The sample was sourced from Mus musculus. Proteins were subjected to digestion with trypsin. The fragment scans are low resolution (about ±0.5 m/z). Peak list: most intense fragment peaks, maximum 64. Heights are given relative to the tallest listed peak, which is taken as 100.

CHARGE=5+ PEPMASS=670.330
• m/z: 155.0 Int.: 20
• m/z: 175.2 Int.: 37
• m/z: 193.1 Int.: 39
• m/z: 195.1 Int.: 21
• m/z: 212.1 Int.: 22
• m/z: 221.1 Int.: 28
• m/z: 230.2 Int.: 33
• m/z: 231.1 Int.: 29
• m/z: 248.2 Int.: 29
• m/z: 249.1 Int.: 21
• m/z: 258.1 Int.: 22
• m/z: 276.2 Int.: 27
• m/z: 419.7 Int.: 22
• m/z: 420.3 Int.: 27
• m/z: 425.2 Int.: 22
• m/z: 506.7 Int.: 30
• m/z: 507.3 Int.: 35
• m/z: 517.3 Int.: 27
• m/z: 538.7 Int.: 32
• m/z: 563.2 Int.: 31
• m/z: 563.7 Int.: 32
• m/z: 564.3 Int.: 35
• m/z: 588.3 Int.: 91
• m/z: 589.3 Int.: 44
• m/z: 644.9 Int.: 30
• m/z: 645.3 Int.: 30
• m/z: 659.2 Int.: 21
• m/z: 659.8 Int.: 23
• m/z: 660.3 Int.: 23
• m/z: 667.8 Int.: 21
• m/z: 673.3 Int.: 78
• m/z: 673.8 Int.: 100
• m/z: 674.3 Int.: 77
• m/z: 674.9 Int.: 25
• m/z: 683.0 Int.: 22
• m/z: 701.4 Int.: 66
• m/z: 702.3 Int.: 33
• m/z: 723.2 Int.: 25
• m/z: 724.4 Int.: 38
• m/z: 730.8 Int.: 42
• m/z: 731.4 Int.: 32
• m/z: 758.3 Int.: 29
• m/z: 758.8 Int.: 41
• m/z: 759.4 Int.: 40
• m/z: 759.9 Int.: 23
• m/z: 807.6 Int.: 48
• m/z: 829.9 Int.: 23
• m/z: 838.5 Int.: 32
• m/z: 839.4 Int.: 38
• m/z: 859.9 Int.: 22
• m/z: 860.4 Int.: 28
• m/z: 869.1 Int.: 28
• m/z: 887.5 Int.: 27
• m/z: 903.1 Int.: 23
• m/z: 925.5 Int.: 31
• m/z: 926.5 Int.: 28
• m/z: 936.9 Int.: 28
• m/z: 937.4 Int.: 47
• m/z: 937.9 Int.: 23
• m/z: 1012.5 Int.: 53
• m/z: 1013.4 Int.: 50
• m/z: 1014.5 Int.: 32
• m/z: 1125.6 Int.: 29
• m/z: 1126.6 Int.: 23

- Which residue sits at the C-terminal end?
  The residue is arginine (R).

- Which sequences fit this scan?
  QFFKNWRDPDQTDGPGLGYLSSHIANVER (confidence 0.99)

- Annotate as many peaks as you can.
  y1 175.2 | b3^2+ 212.1 | a2 248.2 | b2-H2O 258.1 | b2 or b4^2+ 276.2 | y7^2+ 419.7 | y4 517.3 | y5 588.3 | y5 M+1 589.3 | y11^2+ 644.9 | b10^2+ 667.8 | y12^2+ 673.3 | y6 701.4 | y6 M+1 702.3 | y14^2+ 758.8 | y7 838.5 | b14-NH3^2+ or b14-H2O^2+ 859.9 | y8 925.5 | b16-NH3^2+ or b16-H2O^2+ 936.9 | y9 1012.5 | y10 1125.6 | y10 M+1 1126.6

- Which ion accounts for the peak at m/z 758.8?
  m/z 758.8 is due to y14^2+, that is, the last 14 residues (GLGYLSSHIANVER), charge 2+.